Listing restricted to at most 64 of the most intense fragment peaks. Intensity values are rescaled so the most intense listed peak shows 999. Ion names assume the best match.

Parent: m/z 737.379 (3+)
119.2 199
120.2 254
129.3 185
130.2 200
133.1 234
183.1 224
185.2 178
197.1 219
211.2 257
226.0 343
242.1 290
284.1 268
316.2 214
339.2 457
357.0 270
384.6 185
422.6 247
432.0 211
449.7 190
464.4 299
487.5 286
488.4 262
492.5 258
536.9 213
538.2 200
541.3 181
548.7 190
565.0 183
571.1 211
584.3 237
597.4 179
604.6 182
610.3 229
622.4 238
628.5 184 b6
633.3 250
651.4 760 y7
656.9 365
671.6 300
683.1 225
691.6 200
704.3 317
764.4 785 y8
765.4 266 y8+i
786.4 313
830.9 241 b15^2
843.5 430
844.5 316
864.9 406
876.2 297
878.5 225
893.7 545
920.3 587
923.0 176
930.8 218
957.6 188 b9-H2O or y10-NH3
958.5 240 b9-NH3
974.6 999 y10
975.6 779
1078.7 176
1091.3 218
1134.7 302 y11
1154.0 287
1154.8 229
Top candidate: MGTPQLYALTC[Carbamidomethyl]PLLTTSSGAK (90%)
Chemical formula: C96H160N24O31S2 | Calculated mass: 2209.1123 Da | Share of listed intensity explained: 21% | Source protein: Tyrosine--tRNA ligase (tyrS, A0AAX3W9T0) | Location: 220-240 | Protein's organism: Methylorubrum extorquens | Observed mass: 2209.115 Da | Order not shown by the fragments: M1-L6, Y7-T10, P12-L13, T16-K21

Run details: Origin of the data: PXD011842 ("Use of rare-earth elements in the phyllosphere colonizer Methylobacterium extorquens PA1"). Species of origin: Methylorubrum extorquens PA1. Sample details: strain: PA1; material: bacterial cells. The protease used was trypsin. Spectra from Orbitrap Fusion, fragmentation method HCD. Low-resolution MS/MS; allow 0.5 m/z on fragment masses.